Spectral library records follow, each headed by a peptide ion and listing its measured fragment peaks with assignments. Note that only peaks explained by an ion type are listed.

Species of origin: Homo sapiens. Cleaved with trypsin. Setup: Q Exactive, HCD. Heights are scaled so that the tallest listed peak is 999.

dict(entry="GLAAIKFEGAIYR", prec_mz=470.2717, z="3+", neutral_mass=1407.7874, masses=[143.118, 855.434, 171.113, 579.326, 492.269, 619.846, 708.367, 983.528, 175.119, 242.186, 242.151, 120.081, 338.182, 451.268, 548.808, 584.332, 136.076, 143.081, 483.757, 321.155, 256.166], heights=[999, 628, 402, 292, 264, 232, 223, 154, 132, 117, 114, 111, 105, 76, 39, 36, 32, 30, 25, 21, 19], label=["a2+", "y7+", "b2+", "y5+", "y8++", "y11++", "y6+", "y8+", "y1+", "int(IK)", "b3+", "immonium F", "y2+", "y3+", "y9++", "y10++", "immonium Y", "int(AA)", "y8-NH3++", "y2-NH3+", "int(LAA)"])
Confidence: high, 99%

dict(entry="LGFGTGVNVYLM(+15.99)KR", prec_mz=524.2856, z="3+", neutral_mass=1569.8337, masses=[120.081, 726.395, 662.402, 939.513, 171.113, 627.339, 729.379, 875.508, 175.119, 136.076, 548.303, 143.118, 499.334, 563.331, 598.824, 450.247, 700.873, 303.214, 618.830, 761.462, 271.142, 595.336, 825.459, 691.858, 470.259, 363.167, 516.304], heights=[999, 379, 249, 243, 215, 212, 181, 181, 179, 168, 138, 131, 129, 119, 106, 92, 92, 59, 58, 50, 48, 45, 41, 41, 37, 34, 33], label=["immonium F", "y5+", "y5-CH4SO+", "y7+", "b2+", "y11++", "y13++", "y7-CH4SO+", "y1+", "immonium Y", "y9++", "a2+", "y4-CH4SO+", "y4+", "y10++", "y3+", "y12++", "y2+", "y11-NH3++", "y6-CH4SO+", "int(GVN)", "y11-CH4SO++", "y6+", "y12-H2O++", "y7++", "int(GFGT)", "y9-CH4SO++"])
Confidence: high, 99%

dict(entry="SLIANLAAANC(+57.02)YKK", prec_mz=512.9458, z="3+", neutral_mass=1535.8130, masses=[173.129, 854.418, 299.172, 201.124, 925.459, 186.088, 783.385, 185.128, 157.134, 612.311, 668.855, 200.139, 228.135, 129.102, 370.210, 519.775, 1038.548, 576.795, 463.233, 147.113, 412.257, 712.338, 598.304, 275.208, 1152.598, 908.441, 136.076, 183.114], heights=[999, 316, 302, 248, 247, 164, 117, 116, 97, 90, 86, 84, 71, 70, 65, 64, 58, 52, 51, 43, 42, 26, 26, 25, 23, 17, 17, 17], label=["a2+", "y7+", "int(IAN)", "b2+", "y8+", "int(AN)", "y6+", "int(IA)", "int(IA-CO)", "y11++", "y12++", "int(NL-CO)", "int(NL)", "y1-H2O+", "int(ANLA)", "y9++", "y9+", "y10++", "y8++", "y1+", "int(LIAN)", "y5+", "y4+", "y2+", "y10+", "y8-NH3+", "immonium Y", "b2-H2O+"])
Confidence: high, 99%